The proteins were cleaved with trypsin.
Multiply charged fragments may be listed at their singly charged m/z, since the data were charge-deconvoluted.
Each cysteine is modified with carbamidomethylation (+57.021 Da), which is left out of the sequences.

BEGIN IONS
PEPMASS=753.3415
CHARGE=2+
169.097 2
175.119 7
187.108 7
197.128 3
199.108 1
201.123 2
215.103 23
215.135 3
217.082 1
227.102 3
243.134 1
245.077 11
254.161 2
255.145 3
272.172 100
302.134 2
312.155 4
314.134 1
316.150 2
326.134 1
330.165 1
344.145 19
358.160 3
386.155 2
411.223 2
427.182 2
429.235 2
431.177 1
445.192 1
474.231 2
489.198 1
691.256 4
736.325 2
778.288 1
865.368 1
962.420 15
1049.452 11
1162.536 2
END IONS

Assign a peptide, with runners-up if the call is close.
VDEISPEFDSDPR
Estimated probability: 0.99
Other possibilities: n/a

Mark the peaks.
{"y1": 175.119, "a2": 187.108, "internal-PE-CO": 199.108, "internal-IS": 201.123, "b2": 215.103, "internal-DE-CO": 217.082, "internal-PE": 227.102, "internal-EI": 243.134, "internal-DE": 245.077, "y2-H2O": 254.161, "y2-NH3": 255.145, "y2": 272.172, "internal-EIS-H2O": 312.155, "internal-SPE": 314.134, "a3": 316.150, "b3-H2O": 326.134, "internal-EIS": 330.165, "b3": 344.145, "internal-DEI": 358.160, "internal-DEIS": 445.192, "y4": 474.231, "internal-PEFD": 489.198, "internal-PEFDSD": 691.256, "y6": 736.325, "y7": 865.368, "y8": 962.420, "y9": 1049.452, "y10": 1162.536}

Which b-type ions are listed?
b2 and b3.

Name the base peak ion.
m/z 272.172 represents y2, namely the last 2 residues (PR), charge 1+.

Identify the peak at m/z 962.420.
Identity of m/z 962.420: y8 - the last 8 residues (PEFDSDPR), charge 1+.

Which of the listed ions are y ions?
y1, y2, y4, y6, y7, y8, y9 and y10.